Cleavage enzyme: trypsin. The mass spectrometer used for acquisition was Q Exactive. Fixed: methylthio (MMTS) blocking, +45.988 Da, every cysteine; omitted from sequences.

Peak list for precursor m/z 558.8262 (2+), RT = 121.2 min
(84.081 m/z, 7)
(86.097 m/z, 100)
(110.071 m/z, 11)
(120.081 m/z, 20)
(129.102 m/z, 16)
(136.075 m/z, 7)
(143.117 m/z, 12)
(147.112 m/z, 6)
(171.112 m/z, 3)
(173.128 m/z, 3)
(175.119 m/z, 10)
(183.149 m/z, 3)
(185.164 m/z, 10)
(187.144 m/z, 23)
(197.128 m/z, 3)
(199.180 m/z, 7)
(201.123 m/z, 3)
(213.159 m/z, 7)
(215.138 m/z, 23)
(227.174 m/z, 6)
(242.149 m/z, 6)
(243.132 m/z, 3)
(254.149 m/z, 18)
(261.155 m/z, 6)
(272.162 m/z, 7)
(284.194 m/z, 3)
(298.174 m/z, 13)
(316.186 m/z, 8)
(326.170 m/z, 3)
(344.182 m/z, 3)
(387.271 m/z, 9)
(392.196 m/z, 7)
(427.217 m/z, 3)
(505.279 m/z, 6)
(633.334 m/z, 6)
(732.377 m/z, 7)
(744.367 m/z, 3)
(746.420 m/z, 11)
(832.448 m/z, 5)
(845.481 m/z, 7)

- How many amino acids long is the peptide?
  Residues: 10.

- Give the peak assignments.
  86.10 -> imm. L/I; 254.15 -> b3-H2O; 129.10 -> y1-H2O; 746.42 -> y6; 185.16 -> internal LV-CO; 845.48 -> y7; 272.16 -> b3; 84.08 -> imm. K-NH3; 213.16 -> internal LV; 392.20 -> y3; 261.16 -> y2; 633.33 -> y5; 242.15 -> internal LQ; 147.11 -> y1; 505.28 -> y4; 201.12 -> internal SL; 173.13 -> internal SL-CO

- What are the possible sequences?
  ASLVLQLMNK 0.99

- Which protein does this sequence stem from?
  Dynamin-related protein DNM1 (DNM1, P54861), residues 365 to 374.